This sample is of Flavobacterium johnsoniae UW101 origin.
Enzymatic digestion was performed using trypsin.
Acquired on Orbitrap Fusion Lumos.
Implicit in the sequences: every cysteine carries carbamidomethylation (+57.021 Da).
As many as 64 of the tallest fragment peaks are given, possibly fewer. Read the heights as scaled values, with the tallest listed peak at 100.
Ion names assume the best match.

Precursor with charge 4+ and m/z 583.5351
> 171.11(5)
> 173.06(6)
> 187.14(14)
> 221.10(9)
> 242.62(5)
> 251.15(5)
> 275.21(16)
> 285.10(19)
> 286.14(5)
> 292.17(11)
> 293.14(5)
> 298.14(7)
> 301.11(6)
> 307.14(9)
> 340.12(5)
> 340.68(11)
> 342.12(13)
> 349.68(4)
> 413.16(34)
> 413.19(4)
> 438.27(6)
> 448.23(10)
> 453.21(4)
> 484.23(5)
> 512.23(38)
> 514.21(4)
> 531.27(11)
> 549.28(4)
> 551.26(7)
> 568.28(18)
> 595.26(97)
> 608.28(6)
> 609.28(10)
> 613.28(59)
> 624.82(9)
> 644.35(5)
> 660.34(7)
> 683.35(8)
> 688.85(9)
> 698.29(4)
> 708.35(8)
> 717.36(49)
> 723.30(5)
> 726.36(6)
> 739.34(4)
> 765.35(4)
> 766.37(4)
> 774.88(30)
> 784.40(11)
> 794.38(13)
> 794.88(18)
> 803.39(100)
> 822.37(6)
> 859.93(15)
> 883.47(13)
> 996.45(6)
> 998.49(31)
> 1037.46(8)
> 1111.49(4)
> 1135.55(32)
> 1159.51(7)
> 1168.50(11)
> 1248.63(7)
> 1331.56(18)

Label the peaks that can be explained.
275.21 is y2+ +KK | 438.27 is y3+ +Y | 683.35 is y5+ +NM | 784.40 is y6+ +T | 883.47 is y7+ +V | 998.49 is y8+ +D | 1135.55 is y9+ +H | 568.28 is y9++ | 1248.63 is y10+ +L | 624.82 is y10++ | 660.34 is y11++ +A | 688.85 is y12++ +G | 717.36 is y13++ +G | 774.88 is y14++ +D | 803.39 is y15++ +G | 859.93 is y16++ +L | 285.10 is b2+ +M[Oxidation]H | 342.12 is b3+ +G | 413.16 is b4+ +A | 512.23 is b5+ +V | 613.28 is b6+ +T | 307.14 is b6++ | 726.36 is b7+ +L | 766.37 is y14-NH3++ | 794.38 is y15-H2O++ | 794.88 is y15-NH3++ | 221.10 is b2-CH4SO+ | 448.23 is b5-CH4SO+ | 549.28 is b6-CH4SO+ | 595.26 is b6-H2O+ | 298.14 is b6-H2O++ | 708.35 is b7-H2O+ | 765.35 is b16-H2O++ | 484.23 is a5+ | 171.11 is internal-AV | 173.06 is internal-GD | 251.15 is internal-LH | 286.14 is internal-LGD | 292.17 is internal-YK | 301.11 is internal-DGGA | 453.21 is internal-HDVT

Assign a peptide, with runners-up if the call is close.
1. M[Oxidation]HGAVTLGDGGALHDVTNMYKK 99%

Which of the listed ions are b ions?
b2, b3, b4, b5, b6 and b7.

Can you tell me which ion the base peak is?
The signal at m/z 803.39 corresponds to y15++, namely the last 15 residues (GDGGALHDVTNMYKK), charge 2+.

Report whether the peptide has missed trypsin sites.
1 in total, after K21.

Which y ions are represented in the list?
y2, y3, y5, y6, y7, y8, y9, y10, y11, y12, y13, y14, y15 and y16.